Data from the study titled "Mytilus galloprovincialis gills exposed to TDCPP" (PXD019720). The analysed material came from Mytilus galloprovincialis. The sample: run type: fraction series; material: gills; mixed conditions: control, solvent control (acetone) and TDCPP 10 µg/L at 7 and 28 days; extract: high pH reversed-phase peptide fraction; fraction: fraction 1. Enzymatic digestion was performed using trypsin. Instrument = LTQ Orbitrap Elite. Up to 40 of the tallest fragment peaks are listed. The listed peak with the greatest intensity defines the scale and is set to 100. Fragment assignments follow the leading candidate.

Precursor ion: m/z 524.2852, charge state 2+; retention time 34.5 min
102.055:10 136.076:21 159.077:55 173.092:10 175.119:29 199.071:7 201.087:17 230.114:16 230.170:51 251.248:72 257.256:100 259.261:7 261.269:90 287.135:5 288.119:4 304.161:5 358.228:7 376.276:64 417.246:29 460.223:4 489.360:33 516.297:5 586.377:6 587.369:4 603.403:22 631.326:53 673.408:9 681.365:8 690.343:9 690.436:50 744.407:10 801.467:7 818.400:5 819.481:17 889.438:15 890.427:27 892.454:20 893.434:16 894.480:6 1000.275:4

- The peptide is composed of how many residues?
  Peptide length = 7 residues.

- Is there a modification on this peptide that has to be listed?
  Yes, as follows: a TMT 6/10/11-plex tag on the N-terminus.

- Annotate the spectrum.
  102.055 (E immonium) | 175.119 (y1) | 230.170 (cleaved tag) | 287.135 (y2-NH3) | 304.161 (y2) | 358.228 (b1) | 417.246 (y3) | 516.297 (b3) | 631.326 (b4) | 690.343 (y6) | 744.407 (b5)

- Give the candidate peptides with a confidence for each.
  [TMT6plex]-QSADIER
Conf.: 0.95

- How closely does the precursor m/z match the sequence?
  The m/z calculates to 524.2852, so the error is -0.1 ppm.

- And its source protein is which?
  Formin-binding protein 1 (MGAL_10B045185, A0A8B6GB63), residues 245 to 251.